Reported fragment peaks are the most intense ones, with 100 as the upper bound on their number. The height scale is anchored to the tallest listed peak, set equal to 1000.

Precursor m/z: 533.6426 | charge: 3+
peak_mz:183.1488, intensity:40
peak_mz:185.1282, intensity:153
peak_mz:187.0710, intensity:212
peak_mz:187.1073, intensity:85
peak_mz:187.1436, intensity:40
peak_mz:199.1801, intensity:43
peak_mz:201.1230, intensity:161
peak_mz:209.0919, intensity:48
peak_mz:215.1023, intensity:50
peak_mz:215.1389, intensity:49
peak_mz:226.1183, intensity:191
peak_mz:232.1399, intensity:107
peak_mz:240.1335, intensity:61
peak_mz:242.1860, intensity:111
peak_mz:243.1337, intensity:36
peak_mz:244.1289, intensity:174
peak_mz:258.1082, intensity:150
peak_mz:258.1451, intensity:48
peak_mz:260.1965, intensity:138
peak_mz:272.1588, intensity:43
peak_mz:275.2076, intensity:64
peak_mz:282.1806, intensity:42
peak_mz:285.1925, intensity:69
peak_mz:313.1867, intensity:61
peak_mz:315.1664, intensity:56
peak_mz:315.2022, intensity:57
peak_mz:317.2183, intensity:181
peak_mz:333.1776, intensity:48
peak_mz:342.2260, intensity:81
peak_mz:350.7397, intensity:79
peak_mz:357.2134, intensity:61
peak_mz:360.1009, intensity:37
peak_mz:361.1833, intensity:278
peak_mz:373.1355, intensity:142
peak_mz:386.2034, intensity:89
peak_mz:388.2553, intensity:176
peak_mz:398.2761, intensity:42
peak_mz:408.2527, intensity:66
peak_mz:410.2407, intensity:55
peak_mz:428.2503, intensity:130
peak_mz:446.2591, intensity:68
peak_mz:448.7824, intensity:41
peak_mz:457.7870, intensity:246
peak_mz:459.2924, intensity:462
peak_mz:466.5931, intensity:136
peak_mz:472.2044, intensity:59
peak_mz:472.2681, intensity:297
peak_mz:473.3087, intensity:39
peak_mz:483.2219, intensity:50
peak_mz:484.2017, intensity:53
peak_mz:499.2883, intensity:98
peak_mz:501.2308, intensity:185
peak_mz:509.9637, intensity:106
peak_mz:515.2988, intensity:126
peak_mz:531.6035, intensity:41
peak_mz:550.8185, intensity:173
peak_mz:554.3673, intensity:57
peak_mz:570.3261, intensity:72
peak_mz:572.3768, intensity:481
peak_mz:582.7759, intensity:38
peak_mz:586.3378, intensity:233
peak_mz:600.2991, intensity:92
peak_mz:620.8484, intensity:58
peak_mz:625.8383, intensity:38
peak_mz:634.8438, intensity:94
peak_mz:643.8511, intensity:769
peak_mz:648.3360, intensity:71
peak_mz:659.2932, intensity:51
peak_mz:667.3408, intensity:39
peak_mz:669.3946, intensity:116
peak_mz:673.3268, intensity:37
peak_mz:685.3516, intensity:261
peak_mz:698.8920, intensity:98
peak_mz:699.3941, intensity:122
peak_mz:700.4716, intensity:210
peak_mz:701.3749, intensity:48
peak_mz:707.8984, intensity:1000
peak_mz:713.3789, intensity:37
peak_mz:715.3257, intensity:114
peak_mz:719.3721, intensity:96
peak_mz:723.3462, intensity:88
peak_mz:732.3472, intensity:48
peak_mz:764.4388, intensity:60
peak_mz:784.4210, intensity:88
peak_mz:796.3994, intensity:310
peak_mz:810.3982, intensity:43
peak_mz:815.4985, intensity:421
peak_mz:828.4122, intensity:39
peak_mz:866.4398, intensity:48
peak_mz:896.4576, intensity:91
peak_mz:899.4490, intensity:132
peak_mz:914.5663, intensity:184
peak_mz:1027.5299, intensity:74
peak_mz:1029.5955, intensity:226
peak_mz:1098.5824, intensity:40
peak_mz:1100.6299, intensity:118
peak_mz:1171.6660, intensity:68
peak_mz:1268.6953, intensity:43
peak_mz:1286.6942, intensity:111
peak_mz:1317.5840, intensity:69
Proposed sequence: ALKDAADVDKLAAGLK - very high
Molecular formula: C70H123N19O23
Error: +1.3 ppm
Matched intensity: 69%
Protein: Large ribosomal subunit protein uL10 (rplJ, Q8KG17)
Organism: Chlorobaculum tepidum
Order taken from the database: L15-K16
Labelled peaks: 185.1282 b2, 187.0710 DA internal, 187.1073 DV-28 internal, 215.1023 DV internal, 242.1860 y2-18, 244.1289 KD internal, 258.1082 DAA internal, 260.1965 y2, 313.1867 LAAG internal, 315.1664 KDA internal, 317.2183 y3, 342.2260 y7-17(2+), 350.7397 y7(2+), 357.2134 LKD internal, 373.1355 DAAD internal, 386.2034 KDAA internal, 388.2553 y4, 408.2527 y8(2+), 410.2407 b4-18, 428.2503 b4, 448.7824 y9-18(2+), 457.7870 y9(2+), 459.2924 y5, 472.2681 y14(3+), 499.2883 b5, 509.9637 y15(3+), 515.2988 y10(2+), 550.8185 y11(2+), 570.3261 b6, 572.3768 y6, 586.3378 y12(2+), 634.8438 y13-18(2+), 643.8511 y13(2+), 667.3408 b7-18, 685.3516 b7, 698.8920 y14-18(2+), 699.3941 y14-18(2+) 13C, 700.4716 y7, 707.8984 y14(2+), 764.4388 y15(2+), 784.4210 b8, 815.4985 y8, 899.4490 b9, 914.5663 y9, 1029.5955 y10, 1100.6299 y11, 1171.6660 y12, 1268.6953 y13-18, 1286.6942 y13

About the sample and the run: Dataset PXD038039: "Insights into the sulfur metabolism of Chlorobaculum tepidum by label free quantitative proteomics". Organism: Chlorobaculum tepidum TLS. Sample conditions: material: whole cell lysate; time: 40 hours post incubation. Protein digestion was performed with trypsin. Ion dissociation was performed by HCD.